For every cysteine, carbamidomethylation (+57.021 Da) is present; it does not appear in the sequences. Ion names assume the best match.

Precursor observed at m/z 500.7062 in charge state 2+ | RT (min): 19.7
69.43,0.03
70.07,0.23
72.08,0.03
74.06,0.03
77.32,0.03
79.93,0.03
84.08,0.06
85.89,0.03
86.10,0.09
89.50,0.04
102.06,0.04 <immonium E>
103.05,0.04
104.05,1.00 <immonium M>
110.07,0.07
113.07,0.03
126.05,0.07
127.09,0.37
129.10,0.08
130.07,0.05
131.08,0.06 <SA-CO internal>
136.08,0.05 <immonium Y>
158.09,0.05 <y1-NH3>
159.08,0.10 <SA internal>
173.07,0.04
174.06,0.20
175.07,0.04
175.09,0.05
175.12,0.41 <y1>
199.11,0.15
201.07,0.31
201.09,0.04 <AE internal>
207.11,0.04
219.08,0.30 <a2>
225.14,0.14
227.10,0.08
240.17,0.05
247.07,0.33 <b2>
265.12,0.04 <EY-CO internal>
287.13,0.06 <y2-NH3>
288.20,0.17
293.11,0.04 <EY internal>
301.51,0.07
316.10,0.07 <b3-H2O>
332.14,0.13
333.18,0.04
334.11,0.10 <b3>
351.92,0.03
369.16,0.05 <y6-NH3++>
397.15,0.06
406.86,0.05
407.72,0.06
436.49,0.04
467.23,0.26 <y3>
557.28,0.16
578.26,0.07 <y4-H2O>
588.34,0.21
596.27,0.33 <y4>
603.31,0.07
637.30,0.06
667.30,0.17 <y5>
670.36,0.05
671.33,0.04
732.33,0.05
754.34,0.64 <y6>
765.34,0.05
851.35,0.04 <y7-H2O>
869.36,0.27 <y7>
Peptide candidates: {"MDSAEYER": 0.99}
Modifications: none
Calculated mass: 999.3968 Da
Error: +1.1 ppm
Intensity explained: 55%
Bond coverage: 6 of 7
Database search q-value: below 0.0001
Source protein: EF-hand domain-containing protein (OGH68_15715, A0ABY6I7S3)
Protein's organism: Streptomyces peucetius
Precursor neutral mass: 999.398 Da
Order not fixed by the main ion series: Y6-E7

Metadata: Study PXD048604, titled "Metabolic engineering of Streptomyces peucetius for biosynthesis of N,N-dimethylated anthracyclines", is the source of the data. Organism(s): Streptomyces peucetius subsp. caesius. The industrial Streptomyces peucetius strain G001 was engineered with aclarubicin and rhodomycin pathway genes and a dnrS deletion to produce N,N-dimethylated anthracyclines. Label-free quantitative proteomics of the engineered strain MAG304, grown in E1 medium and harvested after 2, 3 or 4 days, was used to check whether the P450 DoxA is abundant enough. Proteins were proteolysed with trypsin. Acquisition details: instrument Q Exactive HF, fragmentation HCD.